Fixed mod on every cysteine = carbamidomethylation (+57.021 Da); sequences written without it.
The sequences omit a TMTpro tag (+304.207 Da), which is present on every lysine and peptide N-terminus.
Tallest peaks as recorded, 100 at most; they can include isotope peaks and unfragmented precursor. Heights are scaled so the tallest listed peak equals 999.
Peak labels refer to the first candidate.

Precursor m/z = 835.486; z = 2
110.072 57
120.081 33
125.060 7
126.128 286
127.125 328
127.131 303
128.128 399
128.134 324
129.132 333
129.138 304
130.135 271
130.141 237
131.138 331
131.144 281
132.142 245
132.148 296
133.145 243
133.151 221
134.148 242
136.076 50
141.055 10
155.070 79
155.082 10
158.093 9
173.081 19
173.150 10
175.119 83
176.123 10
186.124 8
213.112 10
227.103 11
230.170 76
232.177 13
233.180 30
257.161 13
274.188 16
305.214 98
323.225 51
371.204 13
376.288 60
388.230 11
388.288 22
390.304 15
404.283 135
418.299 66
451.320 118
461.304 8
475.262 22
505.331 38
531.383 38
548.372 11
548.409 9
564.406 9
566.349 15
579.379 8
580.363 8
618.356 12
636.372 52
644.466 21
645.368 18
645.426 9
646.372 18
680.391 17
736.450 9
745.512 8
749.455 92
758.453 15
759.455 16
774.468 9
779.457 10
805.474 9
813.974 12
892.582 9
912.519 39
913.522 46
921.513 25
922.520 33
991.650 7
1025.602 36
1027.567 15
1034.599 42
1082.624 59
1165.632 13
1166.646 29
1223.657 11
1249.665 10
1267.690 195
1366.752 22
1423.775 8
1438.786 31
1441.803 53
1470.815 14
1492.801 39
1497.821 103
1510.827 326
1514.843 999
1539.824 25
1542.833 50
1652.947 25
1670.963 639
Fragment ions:
* 175.119 = y1 +R
* 274.188 = y2 +V
* 388.230 = y3 +N
* 475.262 = y4 +S
* 645.368 = y6 +GL
* 758.453 = y7 +L
* 921.513 = y8 +Y
* 1034.599 = y9 +L
* 1165.632 = y10 +M
* 404.283 = b1 +V
* 505.331 = b2 +T
* 636.372 = b3 +M
* 749.455 = b4 +L
* 912.519 = b5 +Y
* 1025.602 = b6 +L
* 1082.624 = b7 +G
* 158.093 = y1-NH3
* 257.161 = y2-NH3
* 371.204 = y3-NH3
* 1249.665 = y11-NH3
* 618.356 = b3-H2O
* 376.288 = a1
* 136.076 = imm(Y)
* 305.214 = intact tag
* 126.128 = reporter ion
* 127.125 = reporter ion
* 127.131 = reporter ion
* 128.128 = reporter ion
* 128.134 = reporter ion
* 129.132 = reporter ion
* 129.138 = reporter ion
* 130.135 = reporter ion
* 130.141 = reporter ion
* 131.138 = reporter ion
* 131.144 = reporter ion
* 132.142 = reporter ion
* 132.148 = reporter ion
* 133.145 = reporter ion
* 133.151 = reporter ion
* 134.148 = reporter ion
* 176.123 = y1 M+1
Putative peptide: VTMLYLGLSNVR
Estimated probability: 99%
Formula: C69[13C]7H129N17[15N]2O20S
Monoisotopic mass: 1668.9558 Da
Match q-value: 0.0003
Protein match: Aspartate--tRNA ligase, cytoplasmic (LOC103060200, A0A9F2WME3)
Protein positions: 68-79
Precursor neutral mass: 1668.957 Da
Order taken from the database: none

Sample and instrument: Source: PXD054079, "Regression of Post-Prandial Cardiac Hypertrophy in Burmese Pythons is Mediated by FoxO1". The sample derives from Python bivittatus. Sample conditions: material: heart ventricle tissue; mixed: pooled feeding timepoints (TMT multiplex). Digestion: trypsin. Instrument of acquisition: Q Exactive HF-X. Fragments with a clear isotope pattern were recalculated as singly charged ions.